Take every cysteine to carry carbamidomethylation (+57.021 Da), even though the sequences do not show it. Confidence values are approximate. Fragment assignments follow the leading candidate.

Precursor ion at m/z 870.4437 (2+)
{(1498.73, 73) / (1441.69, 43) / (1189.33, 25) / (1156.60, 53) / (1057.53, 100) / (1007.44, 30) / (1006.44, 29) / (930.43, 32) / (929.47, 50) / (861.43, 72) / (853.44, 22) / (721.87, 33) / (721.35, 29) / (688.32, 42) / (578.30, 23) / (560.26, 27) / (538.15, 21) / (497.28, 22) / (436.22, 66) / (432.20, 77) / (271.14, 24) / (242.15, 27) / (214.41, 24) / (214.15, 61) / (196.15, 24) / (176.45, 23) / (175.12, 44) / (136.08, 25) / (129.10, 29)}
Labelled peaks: 175.12: y1 +R, 432.20: y3 +PC, 560.26: y4 +Q, 688.32: y5 +Q, 929.47: y7 +QI, 1057.53: y8 +Q, 1156.60: y9 +V, 1441.69: y12 +PGM, 721.35: y12^2+, 1498.73: y13 +G, 242.15: b2 +QI, 436.22: b5-NH3, 214.15: a2, 861.43: prec-H2O^2+
Peptide call: QIGPGMVQQIQQPCR
Assignment confidence: near certain
Mods: only the fixed ones
Molecular formula: C72H122N24O22S2
Precursor mass error: +7.0 ppm
Precursor neutral mass: 1738.873 Da

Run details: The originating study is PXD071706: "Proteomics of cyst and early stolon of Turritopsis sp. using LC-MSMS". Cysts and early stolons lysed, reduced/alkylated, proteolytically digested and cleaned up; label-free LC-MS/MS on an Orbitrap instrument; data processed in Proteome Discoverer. Sample conditions: organism: Turritopsis sp; material: early stolon; treatment: mechanical injury. Digested with trypsin. Spectra were acquired by HCD fragmentation; the instrument was LTQ Orbitrap.